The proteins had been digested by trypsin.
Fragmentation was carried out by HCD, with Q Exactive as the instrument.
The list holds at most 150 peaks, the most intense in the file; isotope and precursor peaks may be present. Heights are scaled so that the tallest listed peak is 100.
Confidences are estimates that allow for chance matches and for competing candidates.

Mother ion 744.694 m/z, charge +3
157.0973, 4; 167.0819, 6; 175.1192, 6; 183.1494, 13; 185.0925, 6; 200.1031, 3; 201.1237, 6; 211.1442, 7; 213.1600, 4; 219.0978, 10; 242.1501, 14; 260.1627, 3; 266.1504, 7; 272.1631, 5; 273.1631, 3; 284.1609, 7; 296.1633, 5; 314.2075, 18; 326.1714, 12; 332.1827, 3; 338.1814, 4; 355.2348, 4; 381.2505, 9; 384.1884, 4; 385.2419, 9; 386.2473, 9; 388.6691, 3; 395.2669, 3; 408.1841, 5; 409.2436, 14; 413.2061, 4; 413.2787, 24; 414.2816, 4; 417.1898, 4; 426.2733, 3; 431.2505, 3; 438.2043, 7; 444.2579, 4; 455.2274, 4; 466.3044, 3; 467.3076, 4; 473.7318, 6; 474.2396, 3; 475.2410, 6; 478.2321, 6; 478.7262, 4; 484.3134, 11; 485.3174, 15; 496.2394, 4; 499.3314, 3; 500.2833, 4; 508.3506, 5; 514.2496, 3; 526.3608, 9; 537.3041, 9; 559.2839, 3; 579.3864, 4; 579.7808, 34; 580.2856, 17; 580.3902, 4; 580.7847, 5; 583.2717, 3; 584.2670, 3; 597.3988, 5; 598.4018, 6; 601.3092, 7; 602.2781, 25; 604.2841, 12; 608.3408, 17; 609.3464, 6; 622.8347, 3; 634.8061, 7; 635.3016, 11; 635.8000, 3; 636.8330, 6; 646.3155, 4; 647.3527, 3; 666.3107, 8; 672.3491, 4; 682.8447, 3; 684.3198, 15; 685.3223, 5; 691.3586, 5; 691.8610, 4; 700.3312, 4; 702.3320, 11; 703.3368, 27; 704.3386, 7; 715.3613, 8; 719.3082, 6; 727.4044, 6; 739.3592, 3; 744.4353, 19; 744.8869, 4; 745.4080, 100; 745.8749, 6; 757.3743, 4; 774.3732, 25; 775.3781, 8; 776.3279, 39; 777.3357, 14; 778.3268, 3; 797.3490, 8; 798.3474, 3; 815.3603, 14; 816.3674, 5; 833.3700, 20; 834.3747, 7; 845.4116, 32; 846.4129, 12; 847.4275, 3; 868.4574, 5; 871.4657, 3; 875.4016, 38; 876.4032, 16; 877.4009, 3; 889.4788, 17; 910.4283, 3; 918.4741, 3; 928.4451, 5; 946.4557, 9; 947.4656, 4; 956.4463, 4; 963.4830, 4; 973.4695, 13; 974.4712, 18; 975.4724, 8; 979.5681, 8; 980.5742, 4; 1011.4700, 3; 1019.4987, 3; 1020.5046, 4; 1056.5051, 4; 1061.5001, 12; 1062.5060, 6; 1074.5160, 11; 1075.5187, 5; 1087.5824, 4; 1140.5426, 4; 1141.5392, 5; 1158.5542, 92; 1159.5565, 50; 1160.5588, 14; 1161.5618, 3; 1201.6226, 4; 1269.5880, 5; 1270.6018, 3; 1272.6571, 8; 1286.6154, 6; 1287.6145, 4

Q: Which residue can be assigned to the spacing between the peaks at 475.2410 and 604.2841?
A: The peaks are 129.0431 apart, matching glutamate (E) with residue mass 129.0426.

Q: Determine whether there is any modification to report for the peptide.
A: None to report.

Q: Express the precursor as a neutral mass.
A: 2231.060 Da, obtained as 3 × (m/z − 1.00728).

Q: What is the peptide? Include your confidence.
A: PLDSTSTMLQPSVVGDEHYR
Est. probability: 0.99

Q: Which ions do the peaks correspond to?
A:
157.0973  VG internal
167.0819  PS-H2O internal
175.1192  y1
183.1494  a2
185.0925  PS internal
211.1442  b2
242.1501  LQ internal
266.1504  PSV-H2O internal
284.1609  PSV internal
326.1714  b3
338.1814  y2
388.6691  y6²⁺
413.2061  b4
438.2043  y7²⁺
474.2396  TMLQ internal
475.2410  y3
496.2394  b5-H2O
514.2496  b5
579.7808  y10²⁺
580.2856  y10²⁺ 13C
580.7847  y10²⁺ 13C2
583.2717  b6-H2O
604.2841  y4
634.8061  y11-H2O²⁺
635.3016  y11-NH3²⁺
635.8000  y11-NH3²⁺ 13C
684.3198  b7-H2O
685.3223  b7-H2O 13C
702.3320  b7
719.3082  y5
776.3279  y6
777.3357  y6 13C
815.3603  b8-H2O
816.3674  b8-H2O 13C
833.3700  b8
834.3747  b8 13C
875.4016  y7
876.4032  y7 13C
877.4009  y7 13C2
910.4283  y16²⁺
928.4451  b9-H2O
946.4557  b9
947.4656  b9 13C
974.4712  y8
975.4724  y8 13C
1011.4700  y18²⁺
1056.5051  b10-H2O
1061.5001  y9
1062.5060  y9 13C
1074.5160  b10
1075.5187  b10 13C
1140.5426  y10-H2O
1141.5392  y10-H2O 13C
1158.5542  y10
1159.5565  y10 13C
1160.5588  y10 13C2
1161.5618  y10 13C3
1269.5880  y11-NH3
1270.6018  y11-NH3 13C
1286.6154  y11
1287.6145  y11 13C

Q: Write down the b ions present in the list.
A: b2, b3, b4, b5, b7, b8, b9 and b10.